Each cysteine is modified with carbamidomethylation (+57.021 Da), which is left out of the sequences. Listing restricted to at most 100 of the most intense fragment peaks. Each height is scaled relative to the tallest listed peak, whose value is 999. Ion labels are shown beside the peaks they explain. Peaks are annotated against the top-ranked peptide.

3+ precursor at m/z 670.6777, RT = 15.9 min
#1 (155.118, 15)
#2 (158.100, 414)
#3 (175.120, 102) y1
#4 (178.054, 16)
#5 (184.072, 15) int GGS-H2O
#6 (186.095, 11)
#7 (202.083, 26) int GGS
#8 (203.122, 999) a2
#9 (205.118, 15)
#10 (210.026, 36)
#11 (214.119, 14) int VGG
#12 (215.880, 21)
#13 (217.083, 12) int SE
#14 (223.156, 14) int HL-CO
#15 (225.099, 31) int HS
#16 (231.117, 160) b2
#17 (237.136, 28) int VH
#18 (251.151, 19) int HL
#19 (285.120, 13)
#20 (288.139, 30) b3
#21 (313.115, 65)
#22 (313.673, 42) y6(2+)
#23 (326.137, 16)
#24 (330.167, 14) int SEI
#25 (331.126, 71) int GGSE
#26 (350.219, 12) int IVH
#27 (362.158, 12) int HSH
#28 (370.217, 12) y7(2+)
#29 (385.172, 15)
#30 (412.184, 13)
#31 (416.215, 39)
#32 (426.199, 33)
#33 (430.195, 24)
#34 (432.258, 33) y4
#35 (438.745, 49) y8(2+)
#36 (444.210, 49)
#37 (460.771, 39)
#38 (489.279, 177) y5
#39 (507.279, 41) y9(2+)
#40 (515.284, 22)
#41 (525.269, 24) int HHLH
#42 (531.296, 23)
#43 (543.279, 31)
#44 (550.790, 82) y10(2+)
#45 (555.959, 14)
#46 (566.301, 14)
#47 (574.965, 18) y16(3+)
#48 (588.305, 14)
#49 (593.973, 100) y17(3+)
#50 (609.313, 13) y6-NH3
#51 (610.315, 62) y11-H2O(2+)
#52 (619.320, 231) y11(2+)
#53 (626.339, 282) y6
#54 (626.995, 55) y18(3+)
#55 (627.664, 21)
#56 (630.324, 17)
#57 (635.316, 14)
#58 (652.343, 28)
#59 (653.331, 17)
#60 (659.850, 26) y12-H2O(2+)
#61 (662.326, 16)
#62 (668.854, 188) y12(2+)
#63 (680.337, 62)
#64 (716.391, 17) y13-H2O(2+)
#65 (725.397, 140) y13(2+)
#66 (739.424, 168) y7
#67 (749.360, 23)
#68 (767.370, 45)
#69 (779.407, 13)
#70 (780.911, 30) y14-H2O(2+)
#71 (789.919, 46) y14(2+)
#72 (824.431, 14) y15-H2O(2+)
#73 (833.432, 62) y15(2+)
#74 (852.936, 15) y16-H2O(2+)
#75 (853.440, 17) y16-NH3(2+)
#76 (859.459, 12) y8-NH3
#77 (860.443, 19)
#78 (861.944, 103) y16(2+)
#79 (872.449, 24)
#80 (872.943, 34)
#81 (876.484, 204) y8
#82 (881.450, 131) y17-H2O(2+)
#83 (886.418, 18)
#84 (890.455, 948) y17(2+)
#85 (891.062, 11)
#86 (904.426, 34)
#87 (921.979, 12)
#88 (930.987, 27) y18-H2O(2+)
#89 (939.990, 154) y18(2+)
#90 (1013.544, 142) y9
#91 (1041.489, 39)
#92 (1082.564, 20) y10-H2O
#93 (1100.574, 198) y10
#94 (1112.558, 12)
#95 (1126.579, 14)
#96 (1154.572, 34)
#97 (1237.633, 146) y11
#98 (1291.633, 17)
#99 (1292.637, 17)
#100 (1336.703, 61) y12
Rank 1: MVGGSEIVHSHHLHGGSIR, probability 0.99
Formula: C85H136N30O25S | Mass error: +4.9 ppm | Explained intensity: 79% | Cleavages seen: 16 of 18 | Source protein: Plastocyanin-like domain-containing protein (NITINOP_0723, A0A0S4KVS0) | Position in protein: 399-417 | Species: Candidatus Nitrospira | Stretches of unproven order: G16-I18

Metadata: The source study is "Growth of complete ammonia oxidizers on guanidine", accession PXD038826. Organism of origin: Candidatus Nitrospira inopinata. enzyme=trypsin. Acquired on Q Exactive HF with HCD.